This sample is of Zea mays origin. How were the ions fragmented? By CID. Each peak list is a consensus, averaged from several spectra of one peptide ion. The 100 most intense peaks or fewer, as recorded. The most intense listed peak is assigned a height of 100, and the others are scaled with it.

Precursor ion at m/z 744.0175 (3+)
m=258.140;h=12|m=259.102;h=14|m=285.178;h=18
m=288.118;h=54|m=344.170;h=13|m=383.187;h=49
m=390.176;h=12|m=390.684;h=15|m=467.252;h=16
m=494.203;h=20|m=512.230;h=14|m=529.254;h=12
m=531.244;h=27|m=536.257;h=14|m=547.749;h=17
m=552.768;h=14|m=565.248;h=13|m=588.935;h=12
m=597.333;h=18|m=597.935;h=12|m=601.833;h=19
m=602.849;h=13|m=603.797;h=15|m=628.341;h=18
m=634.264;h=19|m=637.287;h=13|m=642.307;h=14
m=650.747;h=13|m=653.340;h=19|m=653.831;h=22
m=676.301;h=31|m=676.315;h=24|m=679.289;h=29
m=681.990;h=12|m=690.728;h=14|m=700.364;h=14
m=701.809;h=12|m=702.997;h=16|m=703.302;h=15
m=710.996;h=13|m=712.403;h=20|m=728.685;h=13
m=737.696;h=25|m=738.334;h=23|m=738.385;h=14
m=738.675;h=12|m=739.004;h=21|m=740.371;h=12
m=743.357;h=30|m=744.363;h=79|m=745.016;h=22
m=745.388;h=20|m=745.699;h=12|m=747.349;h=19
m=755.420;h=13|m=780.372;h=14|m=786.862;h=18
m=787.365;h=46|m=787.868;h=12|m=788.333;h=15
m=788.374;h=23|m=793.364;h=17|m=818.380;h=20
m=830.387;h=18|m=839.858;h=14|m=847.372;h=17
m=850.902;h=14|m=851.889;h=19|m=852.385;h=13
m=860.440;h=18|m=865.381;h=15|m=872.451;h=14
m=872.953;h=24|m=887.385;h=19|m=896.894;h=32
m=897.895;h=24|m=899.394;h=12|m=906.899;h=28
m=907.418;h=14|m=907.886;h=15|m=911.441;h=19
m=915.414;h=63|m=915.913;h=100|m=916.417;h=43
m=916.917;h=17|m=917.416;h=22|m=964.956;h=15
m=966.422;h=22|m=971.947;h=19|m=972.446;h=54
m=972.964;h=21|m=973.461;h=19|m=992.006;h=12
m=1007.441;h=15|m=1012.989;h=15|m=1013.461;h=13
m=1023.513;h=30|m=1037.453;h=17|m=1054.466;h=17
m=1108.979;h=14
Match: DATIEQGLEHVATWNAGMMR [0.99]
Mods: none | Chemical formula: C94H148N28O31S2 | Monoisotopic mass: 2229.0307 Da | Explained intensity: 32%
Fragment assignments:
915.913 → y16^2 isotope
915.414 → y16^2
288.118 → b3
383.187 → b4-18
916.417 → y16^2 2nd isotope
679.289 → y6
906.899 → y16-17^2
738.334 → p-17^3
966.422 → y8
739.004 → p-17^3 2nd isotope
494.203 → y4
971.947 → y17^2
786.862 → y14^2
1037.453 → y9
916.917 → y16^2 3rd isotope
547.749 → b10^2
865.381 → y7
512.230 → b5-18
850.902 → y15^2
637.287 → y11^2
565.248 → y5
1013.461 → y18-18^2
681.990 → y18^3
701.809 → y12^2
738.675 → p-17^3 isotope